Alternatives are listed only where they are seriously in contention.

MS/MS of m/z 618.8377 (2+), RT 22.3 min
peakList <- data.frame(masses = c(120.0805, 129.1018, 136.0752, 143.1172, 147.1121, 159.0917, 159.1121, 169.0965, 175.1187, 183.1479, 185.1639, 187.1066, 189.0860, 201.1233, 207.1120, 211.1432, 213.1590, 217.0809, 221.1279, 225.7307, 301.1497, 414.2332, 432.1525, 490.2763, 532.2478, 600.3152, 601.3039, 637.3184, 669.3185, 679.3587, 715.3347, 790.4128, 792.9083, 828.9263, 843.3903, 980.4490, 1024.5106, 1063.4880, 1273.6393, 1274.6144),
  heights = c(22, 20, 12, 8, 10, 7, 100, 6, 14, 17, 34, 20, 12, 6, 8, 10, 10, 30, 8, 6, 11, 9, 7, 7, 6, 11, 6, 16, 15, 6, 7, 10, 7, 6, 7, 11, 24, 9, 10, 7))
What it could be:
* LVSFC[Propionamide]EQVLK, 35%
Ions assigned:
- F immonium, 120.08
- y1-H2O, 129.10
- y1, 147.11
- a2, 185.16
- b2, 213.16
- y6, 790.41
- y8, 1024.51

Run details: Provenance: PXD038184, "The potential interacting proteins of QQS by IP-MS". Taxonomy: Arabidopsis thaliana. The sample: material: anthers; time: flower stage 12-15; extract: immunoprecipitate. Proteolytic enzyme: trypsin. Recorded with HCD fragmentation (instrument: LTQ).